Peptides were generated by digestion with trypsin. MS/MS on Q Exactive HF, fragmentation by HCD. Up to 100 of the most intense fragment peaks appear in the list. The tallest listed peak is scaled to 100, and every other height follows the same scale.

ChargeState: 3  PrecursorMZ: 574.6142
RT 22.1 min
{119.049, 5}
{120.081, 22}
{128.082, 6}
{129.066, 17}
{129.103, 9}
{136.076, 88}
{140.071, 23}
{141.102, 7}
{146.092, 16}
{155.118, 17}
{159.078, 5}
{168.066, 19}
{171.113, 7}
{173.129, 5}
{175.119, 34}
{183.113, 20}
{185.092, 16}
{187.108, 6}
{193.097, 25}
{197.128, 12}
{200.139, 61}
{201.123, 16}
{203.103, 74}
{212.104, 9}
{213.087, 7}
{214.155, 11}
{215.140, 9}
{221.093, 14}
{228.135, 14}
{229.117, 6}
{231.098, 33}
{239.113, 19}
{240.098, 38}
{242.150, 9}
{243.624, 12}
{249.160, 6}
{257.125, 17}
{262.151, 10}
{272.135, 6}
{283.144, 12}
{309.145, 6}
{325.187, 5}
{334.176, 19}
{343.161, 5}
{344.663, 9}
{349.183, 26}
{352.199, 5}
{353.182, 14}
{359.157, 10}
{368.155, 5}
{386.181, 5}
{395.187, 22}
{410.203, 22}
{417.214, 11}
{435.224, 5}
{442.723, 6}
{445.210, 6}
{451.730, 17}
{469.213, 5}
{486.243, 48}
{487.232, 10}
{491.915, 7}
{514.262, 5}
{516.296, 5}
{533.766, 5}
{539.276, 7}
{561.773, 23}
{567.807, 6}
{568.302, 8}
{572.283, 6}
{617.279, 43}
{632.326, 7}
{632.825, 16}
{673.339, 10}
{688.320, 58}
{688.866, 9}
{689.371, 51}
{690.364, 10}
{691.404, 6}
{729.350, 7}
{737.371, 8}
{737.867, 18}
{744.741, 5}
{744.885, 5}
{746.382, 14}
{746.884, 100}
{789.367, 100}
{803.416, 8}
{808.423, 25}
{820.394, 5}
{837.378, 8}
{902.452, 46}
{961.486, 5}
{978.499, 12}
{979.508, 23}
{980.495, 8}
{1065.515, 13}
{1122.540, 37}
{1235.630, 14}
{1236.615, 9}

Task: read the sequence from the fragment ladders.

Neutral mass 1720.821 Da (precursor m/z 574.6142, 3+).

Here is the y series, read from the C-terminus and starting from water plus a proton (19.018):
y1 175.119: +156.101 = R
y2 262.151: +87.032 = S
y3 349.183: +87.032 = S
y4 486.243: +137.060 = H
y5 617.279: +131.036 = M
y6 688.320: +71.041 = A
y7 789.367: +101.047 = T
y8 902.452: +113.085 = L/I
y9 1065.515: +163.063 = Y
y10 1122.540: +57.025 = G
y11 1235.630: +113.090 = L/I
Mass difference, last y ion to MH+: 486.20 = residues left unassigned

b ladder from the N-terminus, baseline proton = 1.007:
b2 231.098: +230.091 = a mass that would fit E + T, or M + V
b3 359.157: +128.059 = Q

From b 359.157, y 1235.630 and the neutral mass: 128.05 = Q

Result: [230.091 Da]QQLGYLTAMHSSR, incomplete where a mass is shown. L is written for L/I.

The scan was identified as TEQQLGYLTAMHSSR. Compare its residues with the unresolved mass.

230.091 = TE (calculated 230.090)
Peptide mass: 1720.820 Da (calculated).

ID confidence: 99%
Peak annotations:
- 175.119: y1+
- 262.151: y2+
- 349.183: y3+
- 486.243: y4+
- 243.624: y4++
- 617.279: y5+
- 309.145: y5++
- 688.320: y6+
- 344.663: y6++
- 789.367: y7+
- 395.187: y7++
- 902.452: y8+
- 451.730: y8++
- 1065.515: y9+
- 1122.540: y10+
- 561.773: y10++
- 1235.630: y11+
- 231.098: b2+
- 359.157: b3+
- 386.181: y7-H2O++
- 442.723: y8-H2O++
- 673.339: y12-H2O++
- 737.371: y13-H2O++
- 737.867: y13-NH3++
- 213.087: b2-H2O+
- 203.103: a2+
- 171.113: internal LG
- 193.097: internal GY-CO
- 197.128: internal LT-H2O
- 214.155: internal QL-CO
- 215.140: internal LT
- 221.093: internal GY
- 242.150: internal QL
- 257.125: internal QQ
- 334.176: internal LGY
- 417.214: internal LTAM
- 435.224: internal GYLT
- 136.076: imm(Y)